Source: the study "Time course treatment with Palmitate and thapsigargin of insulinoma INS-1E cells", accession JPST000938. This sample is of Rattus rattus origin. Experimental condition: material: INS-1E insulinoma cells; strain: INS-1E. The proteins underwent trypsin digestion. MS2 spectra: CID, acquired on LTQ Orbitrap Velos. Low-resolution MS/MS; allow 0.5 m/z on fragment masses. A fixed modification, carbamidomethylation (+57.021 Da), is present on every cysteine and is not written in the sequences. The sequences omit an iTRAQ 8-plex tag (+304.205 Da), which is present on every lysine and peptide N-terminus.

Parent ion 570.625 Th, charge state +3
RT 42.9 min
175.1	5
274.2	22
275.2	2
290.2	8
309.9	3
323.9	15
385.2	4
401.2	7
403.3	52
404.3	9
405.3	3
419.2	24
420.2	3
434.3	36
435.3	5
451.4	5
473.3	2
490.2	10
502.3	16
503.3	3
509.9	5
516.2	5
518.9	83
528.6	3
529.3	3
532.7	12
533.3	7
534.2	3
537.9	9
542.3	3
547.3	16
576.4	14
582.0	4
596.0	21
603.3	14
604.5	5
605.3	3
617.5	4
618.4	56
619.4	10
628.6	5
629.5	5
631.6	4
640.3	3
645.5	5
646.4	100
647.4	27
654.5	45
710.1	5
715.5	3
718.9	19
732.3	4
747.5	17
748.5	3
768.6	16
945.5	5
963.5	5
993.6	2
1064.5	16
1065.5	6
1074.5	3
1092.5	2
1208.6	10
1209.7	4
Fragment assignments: 175.1 = y1, 274.2 = y2, 323.9 = y6(2+), 385.2 = y3-H2O, 403.3 = y3, 404.3 = y3 isotope, 434.3 = b1, 435.3 = b1 isotope, 451.4 = b6(2+), 502.3 = y4, 503.3 = y4 isotope, 529.3 = b2-H2O, 532.7 = b7(2+), 537.9 = y10-H2O(2+), 542.3 = y5-NH3, 547.3 = b2, 576.4 = b8(2+), 596.0 = b9-H2O(2+), 618.4 = b3, 619.4 = b3 isotope, 645.5 = b10-H2O(2+), 646.4 = y6, 647.4 = y6 isotope, 654.5 = b10(2+), 718.9 = b11(2+), 747.5 = b4, 748.5 = b4 isotope, 768.6 = b12(2+), 945.5 = y9-H2O, 963.5 = y9, 1064.5 = b7, 1065.5 = b7 isotope, 1074.5 = y10-H2O, 1092.5 = y10, 1208.6 = b9, 1209.7 = b9 isotope
Best match: ELAED[-18.0106]GYSGVEVR
Confidence: 0.85
Alternatives: none found
PTMs: dehydration on D5
Molecular formula: C67[13C]7H116N19[15N]O26
Calculated mass: 1708.8575 Da
Share of listed intensity explained: 72%
Backbone bonds with an ion: 11 of 12
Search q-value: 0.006
Observed mass: 1708.853 Da
Order not shown by the fragments: D5-G6